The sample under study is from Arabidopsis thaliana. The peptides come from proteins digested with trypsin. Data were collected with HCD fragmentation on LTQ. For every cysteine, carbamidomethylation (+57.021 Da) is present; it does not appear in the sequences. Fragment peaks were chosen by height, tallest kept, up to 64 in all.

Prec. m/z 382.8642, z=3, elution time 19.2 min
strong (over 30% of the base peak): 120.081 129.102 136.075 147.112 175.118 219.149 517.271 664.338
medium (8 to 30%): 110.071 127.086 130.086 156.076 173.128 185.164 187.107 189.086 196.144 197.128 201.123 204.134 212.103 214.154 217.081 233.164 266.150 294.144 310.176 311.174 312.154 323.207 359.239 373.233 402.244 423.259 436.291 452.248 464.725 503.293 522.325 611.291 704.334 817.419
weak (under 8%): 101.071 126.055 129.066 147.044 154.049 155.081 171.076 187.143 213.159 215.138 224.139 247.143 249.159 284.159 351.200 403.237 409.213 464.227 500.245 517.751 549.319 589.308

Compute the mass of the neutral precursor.
(m/z − 1.00728) × 3 = 1145.571 Da.

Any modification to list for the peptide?
None.

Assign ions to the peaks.
  147.112 y1 +K
  204.134 y2 +G
  351.200 y3 +F
  452.248 y4 +T
  589.308 y5 +H
  704.334 y6 +D
  817.419 y7 +L
  409.213 y7²⁺
  201.123 b2 +LS
  129.102 y1-H2O
  130.086 y1-NH3
  187.107 y2-NH3
  464.725 y8-H2O²⁺
  312.154 b3-H2O
  173.128 a2
  110.071 H immonium
  120.081 F immonium

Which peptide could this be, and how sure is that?
1. LSELDHTFGK | confident, 99%

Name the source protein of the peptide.
S5 DRBM domain-containing protein (At1g64880, A0A178WD24), residues 317 to 326; the same sequence is also encoded elsewhere (other genes: 2).

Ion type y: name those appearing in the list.
y1, y2, y3, y4, y5, y6 and y7.

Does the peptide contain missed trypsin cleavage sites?
No missed sites.